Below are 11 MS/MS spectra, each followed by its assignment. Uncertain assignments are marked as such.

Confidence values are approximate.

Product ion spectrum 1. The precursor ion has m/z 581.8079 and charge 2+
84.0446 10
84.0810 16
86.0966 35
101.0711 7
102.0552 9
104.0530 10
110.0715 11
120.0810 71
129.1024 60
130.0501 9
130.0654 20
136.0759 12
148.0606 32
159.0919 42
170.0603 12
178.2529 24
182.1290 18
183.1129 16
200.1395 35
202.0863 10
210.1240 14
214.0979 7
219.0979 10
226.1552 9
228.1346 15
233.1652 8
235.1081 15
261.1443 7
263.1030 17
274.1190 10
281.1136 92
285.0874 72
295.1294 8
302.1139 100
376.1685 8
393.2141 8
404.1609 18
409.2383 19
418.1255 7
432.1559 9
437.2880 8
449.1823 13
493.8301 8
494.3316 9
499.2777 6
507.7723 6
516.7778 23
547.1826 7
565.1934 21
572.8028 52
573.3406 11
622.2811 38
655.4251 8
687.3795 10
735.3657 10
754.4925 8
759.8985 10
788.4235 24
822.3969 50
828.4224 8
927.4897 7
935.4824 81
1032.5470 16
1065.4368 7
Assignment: no peptide assigned

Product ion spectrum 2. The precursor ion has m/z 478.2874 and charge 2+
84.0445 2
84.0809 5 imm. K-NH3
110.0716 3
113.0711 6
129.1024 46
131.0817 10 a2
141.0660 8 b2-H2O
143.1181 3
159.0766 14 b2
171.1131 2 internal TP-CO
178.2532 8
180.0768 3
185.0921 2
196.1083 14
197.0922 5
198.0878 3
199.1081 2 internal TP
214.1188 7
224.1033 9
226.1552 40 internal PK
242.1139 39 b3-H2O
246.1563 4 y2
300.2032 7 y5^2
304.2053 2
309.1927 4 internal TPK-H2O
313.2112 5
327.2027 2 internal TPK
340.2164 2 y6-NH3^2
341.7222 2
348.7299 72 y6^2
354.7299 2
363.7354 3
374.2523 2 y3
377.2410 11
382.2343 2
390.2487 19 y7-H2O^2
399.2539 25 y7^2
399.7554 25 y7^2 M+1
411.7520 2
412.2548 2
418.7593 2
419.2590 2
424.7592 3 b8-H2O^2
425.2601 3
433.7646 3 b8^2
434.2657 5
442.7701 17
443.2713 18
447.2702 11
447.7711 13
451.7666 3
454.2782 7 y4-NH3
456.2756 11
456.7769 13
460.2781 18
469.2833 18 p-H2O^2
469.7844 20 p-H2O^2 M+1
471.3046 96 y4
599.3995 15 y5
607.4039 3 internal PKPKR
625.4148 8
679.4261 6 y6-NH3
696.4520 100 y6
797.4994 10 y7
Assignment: GTTPKPKRA [0.99]
Monoisotopic mass: 954.5611 Da
From protein: Large ribosomal subunit protein eL37 (RPL37, P61927)
Location: 81-89

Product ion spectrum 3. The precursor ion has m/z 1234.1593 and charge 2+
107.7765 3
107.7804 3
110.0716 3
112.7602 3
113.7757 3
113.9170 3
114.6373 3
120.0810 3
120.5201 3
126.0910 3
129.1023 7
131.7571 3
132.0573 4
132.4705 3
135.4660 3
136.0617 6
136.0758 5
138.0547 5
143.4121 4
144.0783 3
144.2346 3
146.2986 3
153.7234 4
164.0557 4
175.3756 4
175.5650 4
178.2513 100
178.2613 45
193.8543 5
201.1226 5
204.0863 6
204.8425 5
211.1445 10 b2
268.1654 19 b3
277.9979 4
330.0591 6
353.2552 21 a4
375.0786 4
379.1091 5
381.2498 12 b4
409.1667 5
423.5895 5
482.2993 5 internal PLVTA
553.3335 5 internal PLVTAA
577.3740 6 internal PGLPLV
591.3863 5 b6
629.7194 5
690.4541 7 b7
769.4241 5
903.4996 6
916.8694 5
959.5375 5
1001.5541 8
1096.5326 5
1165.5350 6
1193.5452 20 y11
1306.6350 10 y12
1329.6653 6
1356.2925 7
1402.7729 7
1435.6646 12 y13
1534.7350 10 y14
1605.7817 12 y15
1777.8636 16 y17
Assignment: LPGLPLVTAAVELPEQPAVTVAME with a sodium ion in place of a proton (+21.982 Da); the site is not settled [0.40]

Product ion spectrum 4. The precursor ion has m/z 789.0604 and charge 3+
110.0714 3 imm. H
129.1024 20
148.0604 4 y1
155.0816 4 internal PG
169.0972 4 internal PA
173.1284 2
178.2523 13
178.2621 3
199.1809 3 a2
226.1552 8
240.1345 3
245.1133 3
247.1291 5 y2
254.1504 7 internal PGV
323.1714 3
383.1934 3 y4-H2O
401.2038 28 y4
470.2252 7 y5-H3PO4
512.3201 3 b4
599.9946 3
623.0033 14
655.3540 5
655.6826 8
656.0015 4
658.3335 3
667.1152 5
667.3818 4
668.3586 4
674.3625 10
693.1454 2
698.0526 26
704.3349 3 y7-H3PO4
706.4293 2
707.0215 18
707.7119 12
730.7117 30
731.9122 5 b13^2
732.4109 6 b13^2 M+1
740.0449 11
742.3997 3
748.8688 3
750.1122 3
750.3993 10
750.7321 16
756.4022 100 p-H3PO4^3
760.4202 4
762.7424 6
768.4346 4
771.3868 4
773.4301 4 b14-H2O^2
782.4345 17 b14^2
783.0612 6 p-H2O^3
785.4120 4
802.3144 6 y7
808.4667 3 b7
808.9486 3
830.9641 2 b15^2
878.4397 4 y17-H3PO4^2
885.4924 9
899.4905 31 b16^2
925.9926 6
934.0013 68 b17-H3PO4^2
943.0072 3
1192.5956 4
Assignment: ILERPAQLANARETPHS(+79.97)PGVE [0.99]
Monoisotopic mass: 2364.1587 Da
From protein: LIM domain and actin-binding protein 1 (LIMA1, Q9UHB6)
Location: 474-494

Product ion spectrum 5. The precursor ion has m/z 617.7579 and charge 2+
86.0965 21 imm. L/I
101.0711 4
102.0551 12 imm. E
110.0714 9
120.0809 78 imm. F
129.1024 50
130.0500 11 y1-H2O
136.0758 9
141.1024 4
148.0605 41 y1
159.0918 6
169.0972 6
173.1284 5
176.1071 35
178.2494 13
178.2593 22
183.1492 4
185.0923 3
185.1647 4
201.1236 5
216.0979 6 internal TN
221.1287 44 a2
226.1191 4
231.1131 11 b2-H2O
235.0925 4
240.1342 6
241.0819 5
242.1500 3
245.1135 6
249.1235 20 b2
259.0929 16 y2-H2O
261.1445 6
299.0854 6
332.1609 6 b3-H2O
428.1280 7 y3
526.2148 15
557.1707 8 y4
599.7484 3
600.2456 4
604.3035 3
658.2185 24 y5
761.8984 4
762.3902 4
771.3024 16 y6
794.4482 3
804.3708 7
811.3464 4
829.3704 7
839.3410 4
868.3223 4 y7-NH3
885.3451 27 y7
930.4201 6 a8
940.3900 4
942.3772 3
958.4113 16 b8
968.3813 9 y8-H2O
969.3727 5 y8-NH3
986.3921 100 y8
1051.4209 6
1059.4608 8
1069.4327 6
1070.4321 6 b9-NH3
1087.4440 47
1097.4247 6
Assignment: FTTNLTEEEE and a sodium ion in place of a proton (+21.982 Da), position not fixed by the fragments [0.90]
From protein: Myosin-9 (MYH9, P35579)
Location: 1004-1013

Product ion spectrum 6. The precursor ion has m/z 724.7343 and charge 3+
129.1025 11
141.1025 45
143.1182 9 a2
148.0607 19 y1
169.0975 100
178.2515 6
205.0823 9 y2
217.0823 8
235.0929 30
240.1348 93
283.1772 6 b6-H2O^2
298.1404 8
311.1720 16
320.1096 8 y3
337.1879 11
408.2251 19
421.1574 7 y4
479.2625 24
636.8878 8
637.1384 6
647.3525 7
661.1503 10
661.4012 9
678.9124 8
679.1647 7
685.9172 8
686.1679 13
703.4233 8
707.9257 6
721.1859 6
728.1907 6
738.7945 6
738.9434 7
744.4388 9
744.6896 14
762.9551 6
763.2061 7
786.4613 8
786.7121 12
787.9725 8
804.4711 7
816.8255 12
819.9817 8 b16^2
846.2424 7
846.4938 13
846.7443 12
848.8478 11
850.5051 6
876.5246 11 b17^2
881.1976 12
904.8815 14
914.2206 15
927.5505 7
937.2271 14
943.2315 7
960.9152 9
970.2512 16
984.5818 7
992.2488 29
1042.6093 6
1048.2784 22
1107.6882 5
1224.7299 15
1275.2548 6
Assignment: AVGNIKVTKSPQKSTVLTN(+0.98)GE [0.90]
Monoisotopic mass: 2171.1798 Da
From protein: ATP-dependent RNA helicase DDX18 (DDX18, Q9NVP1)
Location: 77-97

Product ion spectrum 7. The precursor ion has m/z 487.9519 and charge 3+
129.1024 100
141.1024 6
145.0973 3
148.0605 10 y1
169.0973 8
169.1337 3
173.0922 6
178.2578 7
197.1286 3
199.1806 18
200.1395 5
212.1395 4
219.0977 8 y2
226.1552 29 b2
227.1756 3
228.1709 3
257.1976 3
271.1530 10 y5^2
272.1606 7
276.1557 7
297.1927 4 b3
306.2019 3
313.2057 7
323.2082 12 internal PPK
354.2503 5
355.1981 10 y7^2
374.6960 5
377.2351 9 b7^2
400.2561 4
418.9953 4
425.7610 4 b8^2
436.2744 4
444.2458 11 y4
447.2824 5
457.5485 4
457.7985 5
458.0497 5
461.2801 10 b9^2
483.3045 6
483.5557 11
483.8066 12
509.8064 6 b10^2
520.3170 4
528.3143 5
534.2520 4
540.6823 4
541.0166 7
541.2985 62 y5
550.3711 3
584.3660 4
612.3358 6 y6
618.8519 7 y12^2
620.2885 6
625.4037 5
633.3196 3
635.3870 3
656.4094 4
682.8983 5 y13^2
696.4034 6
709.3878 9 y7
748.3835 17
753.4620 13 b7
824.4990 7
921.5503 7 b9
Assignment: PKAKKEAPAPPKAE [0.99]
Monoisotopic mass: 1460.8351 Da
From protein: Large ribosomal subunit protein uL23 (RPL23A, P62750)
Location: 3-16

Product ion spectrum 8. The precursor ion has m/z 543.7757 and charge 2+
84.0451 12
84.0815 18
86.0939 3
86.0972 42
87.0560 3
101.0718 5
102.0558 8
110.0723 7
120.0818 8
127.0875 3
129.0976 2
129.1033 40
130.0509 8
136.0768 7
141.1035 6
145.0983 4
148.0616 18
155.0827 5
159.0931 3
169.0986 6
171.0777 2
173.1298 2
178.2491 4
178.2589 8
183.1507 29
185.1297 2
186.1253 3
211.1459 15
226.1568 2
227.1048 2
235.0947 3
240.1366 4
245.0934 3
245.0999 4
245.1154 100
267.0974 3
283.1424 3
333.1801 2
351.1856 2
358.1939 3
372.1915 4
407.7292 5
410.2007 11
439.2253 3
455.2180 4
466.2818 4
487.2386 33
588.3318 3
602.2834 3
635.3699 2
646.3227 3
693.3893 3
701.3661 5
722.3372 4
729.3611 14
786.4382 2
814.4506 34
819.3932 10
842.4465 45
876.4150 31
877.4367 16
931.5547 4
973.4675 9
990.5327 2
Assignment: unassigned

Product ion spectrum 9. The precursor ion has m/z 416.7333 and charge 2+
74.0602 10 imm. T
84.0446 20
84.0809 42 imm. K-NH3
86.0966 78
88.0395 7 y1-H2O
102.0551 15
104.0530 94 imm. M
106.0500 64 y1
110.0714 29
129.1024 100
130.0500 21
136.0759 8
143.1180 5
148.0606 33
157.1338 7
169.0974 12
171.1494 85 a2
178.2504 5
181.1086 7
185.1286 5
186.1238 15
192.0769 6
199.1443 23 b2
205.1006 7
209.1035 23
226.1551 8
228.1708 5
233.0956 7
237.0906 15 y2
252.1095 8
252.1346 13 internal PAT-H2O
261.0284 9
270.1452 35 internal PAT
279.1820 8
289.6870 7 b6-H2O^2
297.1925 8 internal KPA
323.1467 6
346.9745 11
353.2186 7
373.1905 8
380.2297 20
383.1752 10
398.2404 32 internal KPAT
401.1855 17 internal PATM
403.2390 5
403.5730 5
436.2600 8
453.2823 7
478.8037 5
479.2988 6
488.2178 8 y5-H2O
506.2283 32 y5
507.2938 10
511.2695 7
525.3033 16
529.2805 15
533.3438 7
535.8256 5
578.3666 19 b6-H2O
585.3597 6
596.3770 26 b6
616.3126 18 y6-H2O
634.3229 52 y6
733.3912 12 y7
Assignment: VVKPATMS [0.99]
Monoisotopic mass: 831.4524 Da
From protein: Glutamyl endopeptidase (sspA, P0C1U8)
Location: 179-186

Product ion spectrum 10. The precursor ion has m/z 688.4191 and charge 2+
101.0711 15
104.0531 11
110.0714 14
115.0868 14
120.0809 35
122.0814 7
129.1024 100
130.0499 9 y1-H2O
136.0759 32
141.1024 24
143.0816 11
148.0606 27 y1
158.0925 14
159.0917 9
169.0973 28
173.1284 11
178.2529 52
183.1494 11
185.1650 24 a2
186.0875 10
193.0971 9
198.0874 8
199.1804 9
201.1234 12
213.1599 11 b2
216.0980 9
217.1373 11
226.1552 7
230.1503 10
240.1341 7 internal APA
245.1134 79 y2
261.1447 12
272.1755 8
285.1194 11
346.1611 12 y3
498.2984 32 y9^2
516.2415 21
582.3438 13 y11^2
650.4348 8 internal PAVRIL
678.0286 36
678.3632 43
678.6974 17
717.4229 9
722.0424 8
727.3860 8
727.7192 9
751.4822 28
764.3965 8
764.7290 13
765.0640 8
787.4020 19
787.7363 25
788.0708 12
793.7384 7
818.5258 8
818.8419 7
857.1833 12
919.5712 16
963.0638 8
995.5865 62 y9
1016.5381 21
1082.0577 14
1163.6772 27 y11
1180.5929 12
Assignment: LVPAPAVRILTPE [0.85]
Monoisotopic mass: 1374.8235 Da
From protein: Growth/differentiation factor 15 (GDF15, Q99988)
Location: 80-92

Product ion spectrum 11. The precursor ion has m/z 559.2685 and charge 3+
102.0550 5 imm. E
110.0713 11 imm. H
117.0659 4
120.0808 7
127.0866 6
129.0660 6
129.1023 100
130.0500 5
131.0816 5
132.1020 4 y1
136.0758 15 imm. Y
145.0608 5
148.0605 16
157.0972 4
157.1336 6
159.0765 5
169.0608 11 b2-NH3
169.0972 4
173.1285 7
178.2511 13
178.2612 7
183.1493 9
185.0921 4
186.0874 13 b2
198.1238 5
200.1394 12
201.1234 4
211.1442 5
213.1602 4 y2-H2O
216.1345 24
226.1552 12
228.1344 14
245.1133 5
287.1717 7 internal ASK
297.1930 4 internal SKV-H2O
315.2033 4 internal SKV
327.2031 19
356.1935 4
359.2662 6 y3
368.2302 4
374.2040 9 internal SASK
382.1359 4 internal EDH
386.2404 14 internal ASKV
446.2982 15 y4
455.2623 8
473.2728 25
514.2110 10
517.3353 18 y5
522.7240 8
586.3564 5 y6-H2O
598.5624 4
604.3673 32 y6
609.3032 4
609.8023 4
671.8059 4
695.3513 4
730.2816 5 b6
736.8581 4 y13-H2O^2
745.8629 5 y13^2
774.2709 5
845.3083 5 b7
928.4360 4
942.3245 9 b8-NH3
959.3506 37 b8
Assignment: GQEDHYN(+0.98)NLSASKVL [0.90]; GQEDHYNN(+0.98)LSASKVL [0.10]
Same sequence; the site is what is uncertain.
Monoisotopic mass: 1674.7849 Da
From protein: Keratin, type I cytoskeletal 19 (KRT19, P08727)
Location: 386-400

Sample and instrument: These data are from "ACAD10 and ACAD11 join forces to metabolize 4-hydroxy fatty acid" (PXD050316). Sample from Homo sapiens. The peptides result from digestion with Glu-C. Instrument: Orbitrap Fusion Lumos, HCD.